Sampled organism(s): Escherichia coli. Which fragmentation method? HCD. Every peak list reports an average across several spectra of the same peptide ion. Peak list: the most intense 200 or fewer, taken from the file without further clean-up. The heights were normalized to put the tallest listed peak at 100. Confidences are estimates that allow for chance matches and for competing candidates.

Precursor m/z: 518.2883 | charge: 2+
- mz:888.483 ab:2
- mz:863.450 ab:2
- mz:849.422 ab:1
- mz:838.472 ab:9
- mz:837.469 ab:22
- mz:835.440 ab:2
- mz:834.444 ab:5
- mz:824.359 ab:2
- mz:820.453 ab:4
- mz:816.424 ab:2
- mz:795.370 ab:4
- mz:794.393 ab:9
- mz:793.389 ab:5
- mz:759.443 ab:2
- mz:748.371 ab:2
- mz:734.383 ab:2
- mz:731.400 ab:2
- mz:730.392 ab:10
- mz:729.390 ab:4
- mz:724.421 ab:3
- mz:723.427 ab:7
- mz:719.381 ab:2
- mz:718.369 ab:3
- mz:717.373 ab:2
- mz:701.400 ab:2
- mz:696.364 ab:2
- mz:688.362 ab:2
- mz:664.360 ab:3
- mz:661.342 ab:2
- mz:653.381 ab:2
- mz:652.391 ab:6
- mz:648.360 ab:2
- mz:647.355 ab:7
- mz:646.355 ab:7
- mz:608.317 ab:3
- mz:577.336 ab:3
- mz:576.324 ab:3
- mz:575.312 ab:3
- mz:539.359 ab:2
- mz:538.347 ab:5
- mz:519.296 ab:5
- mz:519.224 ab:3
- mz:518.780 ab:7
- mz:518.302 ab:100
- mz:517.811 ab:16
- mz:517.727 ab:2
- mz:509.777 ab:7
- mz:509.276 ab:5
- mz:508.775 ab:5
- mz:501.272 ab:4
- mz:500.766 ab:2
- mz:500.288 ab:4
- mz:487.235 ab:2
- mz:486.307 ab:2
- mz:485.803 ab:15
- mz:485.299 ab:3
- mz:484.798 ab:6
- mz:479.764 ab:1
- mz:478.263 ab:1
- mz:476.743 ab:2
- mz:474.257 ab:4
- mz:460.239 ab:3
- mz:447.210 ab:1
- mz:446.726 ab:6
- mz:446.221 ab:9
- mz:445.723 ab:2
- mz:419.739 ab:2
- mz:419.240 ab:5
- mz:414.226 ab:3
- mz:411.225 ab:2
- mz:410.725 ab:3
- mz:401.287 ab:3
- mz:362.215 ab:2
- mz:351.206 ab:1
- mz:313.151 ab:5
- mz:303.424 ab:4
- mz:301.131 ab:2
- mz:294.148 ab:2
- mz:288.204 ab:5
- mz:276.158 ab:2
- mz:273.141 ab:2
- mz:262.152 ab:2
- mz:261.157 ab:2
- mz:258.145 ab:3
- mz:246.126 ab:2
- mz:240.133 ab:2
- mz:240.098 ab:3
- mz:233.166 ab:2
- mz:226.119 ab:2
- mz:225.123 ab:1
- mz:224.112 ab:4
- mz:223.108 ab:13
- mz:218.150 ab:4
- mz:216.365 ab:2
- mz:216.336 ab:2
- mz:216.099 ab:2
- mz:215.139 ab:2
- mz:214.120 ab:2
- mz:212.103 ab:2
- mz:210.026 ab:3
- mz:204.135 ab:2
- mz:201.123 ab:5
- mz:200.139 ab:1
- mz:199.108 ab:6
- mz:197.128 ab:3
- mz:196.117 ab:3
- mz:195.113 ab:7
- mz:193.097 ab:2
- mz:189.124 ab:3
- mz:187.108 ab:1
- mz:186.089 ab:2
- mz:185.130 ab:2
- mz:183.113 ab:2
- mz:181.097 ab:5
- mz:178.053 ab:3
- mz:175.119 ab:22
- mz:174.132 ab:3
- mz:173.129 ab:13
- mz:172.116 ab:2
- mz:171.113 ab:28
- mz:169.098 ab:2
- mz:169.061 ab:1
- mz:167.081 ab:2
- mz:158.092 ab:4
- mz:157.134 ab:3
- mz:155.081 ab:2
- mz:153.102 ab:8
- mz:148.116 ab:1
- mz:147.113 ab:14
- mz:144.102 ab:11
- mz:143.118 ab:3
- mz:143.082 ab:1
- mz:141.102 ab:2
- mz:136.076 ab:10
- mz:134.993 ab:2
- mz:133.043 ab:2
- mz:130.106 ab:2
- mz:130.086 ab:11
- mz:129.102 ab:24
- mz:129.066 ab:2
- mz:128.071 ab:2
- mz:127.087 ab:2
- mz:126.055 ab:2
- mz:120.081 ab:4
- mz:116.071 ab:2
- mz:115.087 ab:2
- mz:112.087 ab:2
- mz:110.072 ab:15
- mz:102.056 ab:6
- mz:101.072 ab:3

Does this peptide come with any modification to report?
Yes, it bears acetylation on the N-terminus.

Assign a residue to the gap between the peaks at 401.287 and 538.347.
The step is 137.060; histidine (H) has residue mass 137.059 and matches it.

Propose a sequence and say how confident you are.
(ac)-GVNANHIIR (prob. 0.99)

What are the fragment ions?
{"110.07": "immonium H", "112.09": "immonium R-NH3", "158.09": "y1-NH3", "171.11": "a2", "172.12": "a2 isotope", "175.12": "y1", "181.10": "b2-H2O", "199.11": "b2", "288.20": "y2", "313.15": "b3", "362.22": "y6^2", "401.29": "y3", "410.73": "y7-NH3^2", "411.23": "y7-NH3^2 isotope", "419.24": "y7^2", "419.74": "y7^2 isotope", "509.78": "parent-NH3^2", "538.35": "y4", "539.36": "y4 isotope", "652.39": "y5", "723.43": "y6", "724.42": "y6 isotope", "748.37": "b7", "837.47": "y7", "838.47": "y7 isotope"}

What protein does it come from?
Glycerol kinase (glpK, P0A6F3), residues 371 to 379.